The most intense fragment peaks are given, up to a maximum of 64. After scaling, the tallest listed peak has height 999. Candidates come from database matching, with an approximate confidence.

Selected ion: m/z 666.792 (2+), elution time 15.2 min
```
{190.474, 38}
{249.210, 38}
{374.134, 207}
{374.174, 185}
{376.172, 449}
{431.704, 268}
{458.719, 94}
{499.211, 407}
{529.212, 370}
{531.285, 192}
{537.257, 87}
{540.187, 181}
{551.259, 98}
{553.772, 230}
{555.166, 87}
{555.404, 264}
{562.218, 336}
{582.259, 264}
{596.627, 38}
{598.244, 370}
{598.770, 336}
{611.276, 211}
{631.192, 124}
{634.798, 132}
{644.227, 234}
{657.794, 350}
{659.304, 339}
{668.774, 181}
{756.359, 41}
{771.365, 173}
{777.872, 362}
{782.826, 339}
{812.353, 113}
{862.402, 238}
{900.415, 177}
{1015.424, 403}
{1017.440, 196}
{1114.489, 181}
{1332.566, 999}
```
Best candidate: M(ox)AVDESFFNEK [almost certain]
Modifications: oxidation on M1; Formula: C58H85N13O21S; Theoretical neutral mass: 1331.5704 Da; Share of listed intensity explained: 33%; Backbone bonds with an ion: 5 of 10; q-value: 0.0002; Protein: rDNA transcriptional regulator POL5 (POL5, P39985); Measured neutral mass: 1331.569 Da
Ion assignments: 499.211 y8-18^2 | 537.257 y4 | 562.218 b5 | 657.794 prec-18^2 | 771.365 y6 | 900.415 y7 | 1015.424 y8 | 1114.489 y9 | 1332.566 prec

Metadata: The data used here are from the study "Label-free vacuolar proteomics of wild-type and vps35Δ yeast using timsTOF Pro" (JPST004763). In terms of species, the sample is from Saccharomyces cerevisiae. Conditions of this sample: strain: BY4741; material: isolated vacuoles; genotype: wild type; time: stationary phase. Protease: trypsin. The instrument was timsTOF Pro.